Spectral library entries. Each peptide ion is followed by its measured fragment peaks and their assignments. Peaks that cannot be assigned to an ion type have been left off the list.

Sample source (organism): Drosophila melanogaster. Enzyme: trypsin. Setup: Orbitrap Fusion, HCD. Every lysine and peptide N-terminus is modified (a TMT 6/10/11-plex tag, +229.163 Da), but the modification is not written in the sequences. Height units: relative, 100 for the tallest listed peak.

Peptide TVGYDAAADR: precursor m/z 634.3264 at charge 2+
<peaks>
  136.0755 | 4 immonium Y
  158.0921 | 8 y1-NH3
  175.1186 | 52 y1
  230.1696 | 34 cleaved tag
  273.1186 | 10 y2-NH3
  303.2221 | 8 a1
  331.2169 | 24 b1
  344.1555 | 7 y3-NH3
  402.2903 | 5 a2
  430.2850 | 12 b2
  432.2189 | 4 y4
  487.3064 | 16 b3
  503.2559 | 100 y5
  600.2722 | 5 y6-H2O
  601.2548 | 4 y6-NH3
  618.2827 | 16 y6
  622.3748 | 8 a4
  625.3203 | 5 precursor-H2O²⁺
  650.3695 | 13 b4
  765.3963 | 51 b5
  836.4333 | 16 b6
  838.3675 | 9 y8
  907.4703 | 9 b7
  937.4358 | 9 y9
  1093.5385 | 8 b9
</peaks>
Confidence in the match: high